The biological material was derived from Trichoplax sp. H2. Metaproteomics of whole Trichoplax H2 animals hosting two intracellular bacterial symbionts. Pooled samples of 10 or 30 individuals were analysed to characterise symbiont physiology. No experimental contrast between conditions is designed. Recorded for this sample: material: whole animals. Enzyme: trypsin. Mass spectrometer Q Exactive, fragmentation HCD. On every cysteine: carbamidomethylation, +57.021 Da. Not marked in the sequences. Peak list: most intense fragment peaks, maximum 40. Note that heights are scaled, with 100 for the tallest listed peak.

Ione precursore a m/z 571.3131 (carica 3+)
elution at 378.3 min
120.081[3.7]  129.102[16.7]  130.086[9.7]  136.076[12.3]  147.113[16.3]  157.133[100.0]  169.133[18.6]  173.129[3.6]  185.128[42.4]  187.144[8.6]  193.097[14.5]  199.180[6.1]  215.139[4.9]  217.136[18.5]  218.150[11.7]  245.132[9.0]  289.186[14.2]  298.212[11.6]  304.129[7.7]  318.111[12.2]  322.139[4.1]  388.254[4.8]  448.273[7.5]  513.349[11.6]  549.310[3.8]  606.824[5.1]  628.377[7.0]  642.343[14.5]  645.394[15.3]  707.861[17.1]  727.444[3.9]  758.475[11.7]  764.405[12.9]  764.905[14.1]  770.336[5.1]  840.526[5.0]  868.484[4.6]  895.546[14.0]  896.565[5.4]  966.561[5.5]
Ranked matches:
1. AILMADMAHISGLVAAK: near certain
PTMs: none
Chemical formula: C75H130N20O21S2
Mass error: +0.8 ppm
Bonds covered: 13 of 16
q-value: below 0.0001
Neutral mass: 1710.917 Da
Order taken from the database: A1-I2, S11-L13
Annotated peaks: 157.133 a2, 185.128 b2, 217.136 int. LM-CO, 707.861 y14(2+), 129.102 y1-H2O, 147.113 y1, 645.394 y7, 642.343 y13(2+), 289.186 y3, 764.905 y15(2+) isotope, 764.405 y15(2+), 318.111 int. MAD, 758.475 y8, 218.150 y2, 298.212 b3, 130.086 y1-NH3, 245.132 int. LM, 448.273 y9(2+), 966.561 y10, 606.824 y12(2+), 388.254 y4, 549.310 y11(2+)